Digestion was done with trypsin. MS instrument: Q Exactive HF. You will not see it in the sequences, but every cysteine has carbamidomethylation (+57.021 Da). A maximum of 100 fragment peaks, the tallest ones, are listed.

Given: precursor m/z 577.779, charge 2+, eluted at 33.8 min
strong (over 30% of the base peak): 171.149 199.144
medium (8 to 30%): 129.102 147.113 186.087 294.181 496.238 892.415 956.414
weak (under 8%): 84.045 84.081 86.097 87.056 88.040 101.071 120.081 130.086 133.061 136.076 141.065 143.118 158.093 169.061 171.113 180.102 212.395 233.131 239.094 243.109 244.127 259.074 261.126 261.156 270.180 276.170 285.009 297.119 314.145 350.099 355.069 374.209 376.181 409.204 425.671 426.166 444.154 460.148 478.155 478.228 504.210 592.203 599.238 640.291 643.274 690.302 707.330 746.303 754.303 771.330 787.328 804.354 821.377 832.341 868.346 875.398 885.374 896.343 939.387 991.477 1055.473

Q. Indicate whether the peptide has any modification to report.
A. Yes. Modification list: oxidation on M6.

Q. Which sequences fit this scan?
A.
1. VVANQM(ox)SDFK [confident]

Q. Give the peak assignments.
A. 84.05 [immonium Q-NH3], 84.08 [immonium K-NH3], 87.06 [immonium N], 88.04 [immonium D], 101.07 [immonium Q], 120.08 [immonium F], 129.10 [y1-H2O], 130.09 [y1-NH3], 143.12 [internal VA-CO], 147.11 [y1], 158.09 [internal AN-CO], 171.11 [internal VA], 171.15 [a2], 186.09 [internal AN], 199.14 [b2], 243.11 [internal NQ], 270.18 [b3], 276.17 [y2-H2O], 294.18 [y2], 314.15 [internal ANQ], 350.10 [internal M(ox)SD], 409.20 [y3], 478.16 [internal QM(ox)SD], 478.23 [y4-H2O], 496.24 [y4], 643.27 [y5], 707.33 [y6-CH4SO], 754.30 [y6-NH3], 771.33 [y6], 821.38 [y7-CH4SO], 868.35 [y7-NH3], 885.37 [y7], 892.42 [y8-CH4SO], 939.39 [y8-NH3], 956.41 [y8], 991.48 [y9-CH4SO], 1055.47 [y9]

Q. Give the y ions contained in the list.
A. y1, y2, y3, y4, y5, y6, y7, y8 and y9.